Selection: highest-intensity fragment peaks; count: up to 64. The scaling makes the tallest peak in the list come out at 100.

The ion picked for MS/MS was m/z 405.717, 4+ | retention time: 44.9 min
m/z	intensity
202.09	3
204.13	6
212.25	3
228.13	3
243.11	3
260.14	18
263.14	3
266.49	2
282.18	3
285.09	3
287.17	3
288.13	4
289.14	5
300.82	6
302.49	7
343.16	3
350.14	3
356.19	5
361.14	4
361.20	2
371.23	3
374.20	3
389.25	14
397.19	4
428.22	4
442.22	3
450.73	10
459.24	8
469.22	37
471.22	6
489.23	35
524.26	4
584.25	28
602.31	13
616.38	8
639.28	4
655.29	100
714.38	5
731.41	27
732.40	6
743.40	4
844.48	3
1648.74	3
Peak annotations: 204.13: y2; 389.25: y3; 616.38: y5; 731.41: y6; 459.24: y7++; 287.17: b3; 374.20: b4; 489.23: b5; 602.31: b6; 714.38: y6-NH3; 450.73: y7-NH3++; 356.19: b4-H2O; 471.22: b5-H2O; 343.16: internal DNL; 361.14: internal SASD
Leading candidate: KSASDLTWDNLK[Carbamidomethyl]GK (confidence 0.70)

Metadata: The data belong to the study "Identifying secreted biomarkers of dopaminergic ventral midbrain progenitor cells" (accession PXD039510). The sample derives from Homo sapiens. Day 17 low-protein (0.2% N2) culture supernatant: urea denaturation, DTT/IAA, ethanol precipitation, trypsin digestion, iRT peptides; vesicles enriched by ultracentrifugation. Label-free DDA/DIA on Q Exactive HF-X. Conditions of this sample: method: label-free LC-MS/MS, Q Exactive HF-X. Peptides were produced with trypsin as the protease. These are HCD spectra.